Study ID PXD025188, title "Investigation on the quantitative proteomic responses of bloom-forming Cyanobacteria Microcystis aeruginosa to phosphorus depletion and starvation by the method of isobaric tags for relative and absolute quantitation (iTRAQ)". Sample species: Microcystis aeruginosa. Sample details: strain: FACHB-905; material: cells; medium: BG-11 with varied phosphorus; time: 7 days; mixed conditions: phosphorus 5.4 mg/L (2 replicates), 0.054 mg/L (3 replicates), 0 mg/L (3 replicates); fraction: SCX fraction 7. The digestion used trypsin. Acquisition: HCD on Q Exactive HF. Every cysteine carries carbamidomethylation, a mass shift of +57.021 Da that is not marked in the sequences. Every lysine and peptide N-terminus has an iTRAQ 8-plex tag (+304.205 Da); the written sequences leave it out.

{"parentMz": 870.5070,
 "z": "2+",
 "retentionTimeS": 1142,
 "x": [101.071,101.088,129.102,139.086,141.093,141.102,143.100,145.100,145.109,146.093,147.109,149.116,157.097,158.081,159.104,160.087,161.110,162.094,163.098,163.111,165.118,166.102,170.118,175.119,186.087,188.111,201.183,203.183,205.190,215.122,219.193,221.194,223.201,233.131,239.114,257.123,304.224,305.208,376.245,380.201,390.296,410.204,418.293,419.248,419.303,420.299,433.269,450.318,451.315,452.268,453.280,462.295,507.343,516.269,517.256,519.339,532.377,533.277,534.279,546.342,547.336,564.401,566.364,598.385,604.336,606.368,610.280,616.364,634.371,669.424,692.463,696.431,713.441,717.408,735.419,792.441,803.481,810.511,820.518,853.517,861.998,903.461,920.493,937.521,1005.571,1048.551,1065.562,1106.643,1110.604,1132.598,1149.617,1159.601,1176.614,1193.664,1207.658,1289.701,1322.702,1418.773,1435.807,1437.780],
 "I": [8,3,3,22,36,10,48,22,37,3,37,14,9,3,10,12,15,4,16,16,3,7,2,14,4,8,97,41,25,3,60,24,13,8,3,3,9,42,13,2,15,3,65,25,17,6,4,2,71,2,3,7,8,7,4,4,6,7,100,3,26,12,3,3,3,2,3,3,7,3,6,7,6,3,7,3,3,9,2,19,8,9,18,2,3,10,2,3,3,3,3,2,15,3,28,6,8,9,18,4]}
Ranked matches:
1. IESTGQQQIK, 99%
Modifications: only the fixed ones
Formula: C61[13C]14H130N20[15N]2O24
Error: -2.5 ppm
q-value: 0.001
Protein match: ABC-transporter DevB family protein (MAE_21220, B0JFT9)
Position in protein: 253-262
What each peak is: 451.315: y1, 564.401: y2, 692.463: y3, 820.518: y4, 1106.643: y7, 1193.664: y8, 1322.702: y9, 418.293: b1, 547.336: b2, 634.371: b3, 735.419: b4, 792.441: b5, 920.493: b6, 1048.551: b7, 1176.614: b8, 1289.701: b9, 803.481: y4-NH3, 616.364: b3-H2O, 717.408: b4-H2O, 903.461: b6-NH3, 1159.601: b8-NH3, 390.296: a1, 519.339: a2, 606.368: a3, 861.998: p-NH3 2+, 101.071: Imm-Q